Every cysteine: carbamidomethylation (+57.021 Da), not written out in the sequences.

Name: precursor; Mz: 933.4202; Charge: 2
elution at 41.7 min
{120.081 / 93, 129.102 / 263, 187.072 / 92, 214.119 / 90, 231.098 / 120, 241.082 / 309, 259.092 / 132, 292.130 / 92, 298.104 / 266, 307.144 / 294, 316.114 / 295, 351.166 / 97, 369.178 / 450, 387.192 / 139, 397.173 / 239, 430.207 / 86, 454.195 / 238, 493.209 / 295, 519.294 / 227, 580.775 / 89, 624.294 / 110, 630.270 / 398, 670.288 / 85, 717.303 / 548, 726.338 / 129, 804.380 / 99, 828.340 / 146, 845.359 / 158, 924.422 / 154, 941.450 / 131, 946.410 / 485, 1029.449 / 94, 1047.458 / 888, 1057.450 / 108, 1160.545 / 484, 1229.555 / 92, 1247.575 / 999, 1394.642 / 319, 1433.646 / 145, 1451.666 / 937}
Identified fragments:
307.14: y2+ +CK
493.21: y4+ +GE
630.27: y5+ +H
717.30: y6+ +S
845.36: y7+ +Q
946.41: y8+ +T
1047.46: y9+ +T
1160.55: y10+ +L
580.78: y10++
1247.58: y11+ +S
624.29: y11++
1394.64: y12+ +F
1451.67: y13+ +G
726.34: y13++
804.38: y15++ +GV
259.09: b2+ +EE
316.11: b3+ +G
129.10: y1-H2O+
828.34: y7-NH3+
1029.45: y9-H2O+
1229.56: y11-H2O+
1433.65: y13-H2O+
241.08: b2-H2O+
298.10: b3-H2O+
397.17: b4-H2O+
454.20: b5-H2O+
231.10: a2+
924.42: precursor-H2O++
187.07: EG internal
214.12: GVG internal
292.13: GFS internal
120.08: imm. F
Match: EEGVGFSLTTQSHGECK
Est. probability: 99%
Elemental formula: C77H120N22O30S | Cleavages seen: 13 of 16 | Protein: Nuclear factor NF7 (TGME49_248810, S8ES02) | Measured neutral mass: 1864.826 Da

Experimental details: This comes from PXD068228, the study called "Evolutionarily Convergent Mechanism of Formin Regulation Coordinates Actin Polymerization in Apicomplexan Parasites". The sample comes from Toxoplasma gondii ME49. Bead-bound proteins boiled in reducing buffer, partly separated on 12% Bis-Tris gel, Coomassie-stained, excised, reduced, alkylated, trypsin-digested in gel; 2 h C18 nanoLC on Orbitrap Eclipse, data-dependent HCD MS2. The sample: strain: ME49; extract: in-gel tryptic digest. The digest was prepared with trypsin. MS instrument: Orbitrap Eclipse.